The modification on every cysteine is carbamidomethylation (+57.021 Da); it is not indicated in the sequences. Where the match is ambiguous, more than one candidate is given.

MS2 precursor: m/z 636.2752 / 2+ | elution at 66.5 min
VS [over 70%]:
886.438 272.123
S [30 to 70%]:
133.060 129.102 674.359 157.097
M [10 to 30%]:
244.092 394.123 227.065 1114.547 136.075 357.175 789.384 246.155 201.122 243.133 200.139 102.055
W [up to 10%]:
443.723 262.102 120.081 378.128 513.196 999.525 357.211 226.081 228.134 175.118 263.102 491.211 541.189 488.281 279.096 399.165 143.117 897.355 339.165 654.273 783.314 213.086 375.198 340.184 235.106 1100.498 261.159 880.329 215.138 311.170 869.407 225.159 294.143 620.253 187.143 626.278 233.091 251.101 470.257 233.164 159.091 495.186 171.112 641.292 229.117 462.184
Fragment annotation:
m/z 133.060: y1 +N
m/z 262.102: y2 +E
m/z 279.096: b2 +YD
m/z 394.123: b3 +D
m/z 541.189: b4 +F
m/z 654.273: b5 +L
m/z 783.314: b6 +E
m/z 897.355: b7 +N
m/z 244.092: y2-H2O
m/z 357.175: y3-H2O
m/z 880.329: b7-NH3
m/z 251.101: a2
m/z 513.196: a4
m/z 626.278: a5
m/z 378.128: internal DDF
m/z 470.257: internal LENI
m/z 491.211: internal DDFL
m/z 102.055: Imm-E
m/z 120.081: Imm-F
m/z 136.075: Imm-Y
Peptide: YDDFLENIEN - very high
PTMs: none; Formula: C56H78N12O22; Calculated monoisotopic mass: 1270.5354 Da; Precursor error: +0.4 ppm; Cleavages seen: 8 of 9; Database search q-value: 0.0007; Neutral mass: 1270.536 Da; Cleavage: one end was not made by the enzyme

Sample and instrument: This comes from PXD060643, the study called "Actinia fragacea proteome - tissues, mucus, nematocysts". organism=Actinia fragacea. Experimental condition: extract: SDT buffer protein extract, trypsin digest. Enzyme: trypsin. Mass spectrometer used: Q Exactive HF.